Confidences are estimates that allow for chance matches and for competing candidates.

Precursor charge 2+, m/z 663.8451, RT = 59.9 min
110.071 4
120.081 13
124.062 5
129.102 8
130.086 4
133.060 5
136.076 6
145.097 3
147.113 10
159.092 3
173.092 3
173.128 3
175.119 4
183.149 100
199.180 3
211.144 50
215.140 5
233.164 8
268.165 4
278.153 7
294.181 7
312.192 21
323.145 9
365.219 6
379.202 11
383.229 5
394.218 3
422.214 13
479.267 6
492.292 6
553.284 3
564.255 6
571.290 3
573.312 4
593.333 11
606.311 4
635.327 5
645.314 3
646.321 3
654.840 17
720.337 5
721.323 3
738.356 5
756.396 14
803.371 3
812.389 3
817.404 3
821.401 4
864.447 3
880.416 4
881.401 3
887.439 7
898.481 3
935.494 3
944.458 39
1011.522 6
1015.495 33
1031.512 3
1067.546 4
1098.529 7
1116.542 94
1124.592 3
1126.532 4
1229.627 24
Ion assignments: 147.113 (y1) | 278.153 (y2) | 379.202 (y3) | 593.333 (y5) | 756.396 (y6) | 887.439 (y7) | 944.458 (y8) | 1015.495 (y9) | 1116.542 (y10) | 1229.627 (y11) | 211.144 (b2) | 312.192 (b3) | 383.229 (b4) | 571.290 (b6) | 129.102 (y1-H2O) | 130.086 (y1-NH3) | 1098.529 (y10-H2O) | 606.311 (y11-H2O²⁺) | 294.181 (b3-H2O) | 365.219 (b4-H2O) | 553.284 (b6-H2O) | 183.149 (a2) | 654.840 (precursor-H2O²⁺) | 145.097 (int TA-CO) | 173.092 (int TA) | 215.140 (int LT) | 136.076 (Y immonium)
Best match: PLTAGMYTLTMK
Assignment confidence: 0.99
Modified residues: none
Elemental formula: C59H99N13O17S2
Theoretical neutral mass: 1325.6723 Da
Intensity explained: 75%
Backbone bonds with an ion: 10 of 11
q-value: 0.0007
Organism: Mus musculus
Observed mass: 1325.676 Da
Termini: one end was not made by the enzyme
Order taken from the database: T8-L9

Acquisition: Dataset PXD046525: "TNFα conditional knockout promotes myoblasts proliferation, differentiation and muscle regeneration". Sample species: Mus musculus. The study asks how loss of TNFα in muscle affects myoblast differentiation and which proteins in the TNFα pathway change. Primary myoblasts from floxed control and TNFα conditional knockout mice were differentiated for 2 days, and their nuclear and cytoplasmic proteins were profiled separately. Sample conditions: material: primary myoblasts; genotype: floxed control (Tnf flox); time: 2 days differentiation; extract: nuclear protein fraction. The digesting enzyme was trypsin. MS instrument: Orbitrap Exploris 480 | fragmentation: HCD.